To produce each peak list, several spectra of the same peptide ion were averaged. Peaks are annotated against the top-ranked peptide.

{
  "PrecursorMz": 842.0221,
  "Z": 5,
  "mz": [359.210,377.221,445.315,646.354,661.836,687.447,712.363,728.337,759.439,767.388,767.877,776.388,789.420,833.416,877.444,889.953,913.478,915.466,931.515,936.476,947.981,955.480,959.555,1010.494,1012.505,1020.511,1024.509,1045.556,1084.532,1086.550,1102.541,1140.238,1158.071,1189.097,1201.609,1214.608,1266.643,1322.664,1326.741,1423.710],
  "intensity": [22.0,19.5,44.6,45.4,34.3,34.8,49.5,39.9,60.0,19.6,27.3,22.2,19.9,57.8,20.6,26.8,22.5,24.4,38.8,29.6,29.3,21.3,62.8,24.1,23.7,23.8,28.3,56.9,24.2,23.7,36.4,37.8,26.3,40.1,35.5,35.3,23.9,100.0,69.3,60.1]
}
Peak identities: 445.315 [y4], 687.447 [y6], 931.515 [y8], 1045.556 [y9], 1322.664 [y12], 661.836 [y12^2], 1423.710 [y13], 712.363 [y13^2], 776.388 [y14^2], 833.416 [y15^2], 889.953 [y16^2], 1189.097 [y21^2], 789.420 [b8], 915.466 [b17^2], 1214.608 [b22^2], 767.388 [y14-H2O^2], 767.877 [y14-NH3^2], 955.480 [b18-NH3^2]
Match: IGSFEAALLAYVDRDHAPLMQEINQTGGYNDEIEGKLK [90%]
PTMs: none; Elemental formula: C185H289N49O61S; Calculated mass: 4205.0739 Da; Matched intensity: 49%; Cleavages seen: 11 of 37; Residues whose order the peaks leave open: I1-L8, L9-A17, P18-E22, G27-Y29, D31-E32, I33-E34, G35-K38

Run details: The sample originates from Escherichia coli. The experiment used HCD for fragmentation.